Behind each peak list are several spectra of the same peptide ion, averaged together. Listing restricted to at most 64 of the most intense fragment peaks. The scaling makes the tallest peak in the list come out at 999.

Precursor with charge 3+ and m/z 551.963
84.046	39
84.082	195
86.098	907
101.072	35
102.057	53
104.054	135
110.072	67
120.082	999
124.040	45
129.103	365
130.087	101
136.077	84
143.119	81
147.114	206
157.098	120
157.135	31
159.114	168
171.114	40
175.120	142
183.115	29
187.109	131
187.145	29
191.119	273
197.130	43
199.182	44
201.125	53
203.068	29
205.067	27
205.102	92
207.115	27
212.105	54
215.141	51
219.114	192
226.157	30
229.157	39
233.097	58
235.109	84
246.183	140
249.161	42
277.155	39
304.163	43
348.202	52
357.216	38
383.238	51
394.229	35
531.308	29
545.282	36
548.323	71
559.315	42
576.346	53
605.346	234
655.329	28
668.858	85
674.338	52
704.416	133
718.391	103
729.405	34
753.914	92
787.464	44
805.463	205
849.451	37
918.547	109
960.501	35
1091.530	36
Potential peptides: {"FAVNQYRFPGVEVK": "90%"}
Elemental formula: C78H116N20O20; Calculated monoisotopic mass: 1652.8675 Da; Bonds covered: 5 of 13; Taxon: Escherichia coli; Order not shown by the fragments: N4-E12
Peak assignments: 120.082 is Imm-F; 129.103 is y1-H2O; 191.119 is a2; 147.114 is y1; 84.082 is Imm-K-NH3; 219.114 is b2; 246.183 is y2; 718.391 is y12++; 130.087 is y1-NH3; 753.914 is y13++; 668.858 is y11++; 136.077 is Imm-Y; 102.057 is Imm-E; 229.157 is y2-NH3; 84.046 is Imm-E-H2O; 357.216 is y3-H2O; 101.072 is Imm-Q

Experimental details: The sample was obtained from Escherichia coli. These are HCD spectra.